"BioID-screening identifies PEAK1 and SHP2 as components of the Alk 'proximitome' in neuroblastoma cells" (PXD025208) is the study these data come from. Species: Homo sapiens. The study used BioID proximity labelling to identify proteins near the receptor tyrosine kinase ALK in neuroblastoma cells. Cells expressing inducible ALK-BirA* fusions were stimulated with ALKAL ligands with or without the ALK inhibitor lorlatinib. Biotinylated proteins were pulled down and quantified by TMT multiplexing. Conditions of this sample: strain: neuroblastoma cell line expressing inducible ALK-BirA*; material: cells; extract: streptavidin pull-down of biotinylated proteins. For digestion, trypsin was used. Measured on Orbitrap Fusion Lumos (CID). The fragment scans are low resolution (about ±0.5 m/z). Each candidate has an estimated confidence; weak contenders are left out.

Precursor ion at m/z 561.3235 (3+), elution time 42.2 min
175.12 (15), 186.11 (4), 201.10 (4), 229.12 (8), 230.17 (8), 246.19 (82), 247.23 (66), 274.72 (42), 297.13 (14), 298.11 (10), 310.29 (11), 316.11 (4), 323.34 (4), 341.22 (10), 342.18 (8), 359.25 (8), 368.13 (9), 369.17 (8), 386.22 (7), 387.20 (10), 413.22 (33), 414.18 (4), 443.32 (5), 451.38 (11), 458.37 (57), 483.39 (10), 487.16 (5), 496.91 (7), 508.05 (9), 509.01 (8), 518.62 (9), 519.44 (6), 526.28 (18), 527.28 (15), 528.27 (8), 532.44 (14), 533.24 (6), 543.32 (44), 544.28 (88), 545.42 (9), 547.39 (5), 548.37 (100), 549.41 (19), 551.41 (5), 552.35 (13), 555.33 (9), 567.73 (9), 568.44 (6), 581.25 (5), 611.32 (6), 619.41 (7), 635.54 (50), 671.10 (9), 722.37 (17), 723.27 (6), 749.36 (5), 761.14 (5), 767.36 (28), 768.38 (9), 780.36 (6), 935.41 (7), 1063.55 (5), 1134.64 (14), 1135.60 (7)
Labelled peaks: 274.72 = y_2^2+, 310.29 = y_3^2+, 413.22 = b_5, 414.18 = b_5 13C, 451.38 = y_1, 458.37 = y_6^2+, 508.05 = y_7^2+, 532.44 = b_12^2+, 548.37 = y_2, 549.41 = y_2 13C, 551.41 = y_8^2+, 555.33 = precursor-H2O^3+, 567.73 = b_13^2+, 581.25 = b_7, 619.41 = y_3, 635.54 = y_10^2+, 671.10 = y_11^2+, 749.36 = b_9-H2O, 767.36 = b_9, 768.38 = b_9 13C, 935.41 = b_11, 1063.55 = b_12, 1134.64 = b_13, 1135.60 = b_13 13C
Best candidate: AQAAAPASVPAQAPK(tmtpro)
Confidence in the match: 99%
Elemental formula: C68[13C]7H125N19[15N]2O22 | Precursor error: +0.2 ppm | Explained intensity: 44% | Bond coverage: 9 of 14 | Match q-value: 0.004 | Protein match: Large ribosomal subunit protein eL29 (RPL29, P47914) | Protein positions: 135-149 | Order not shown by the fragments: A1-A4, P6-A7, P10-A11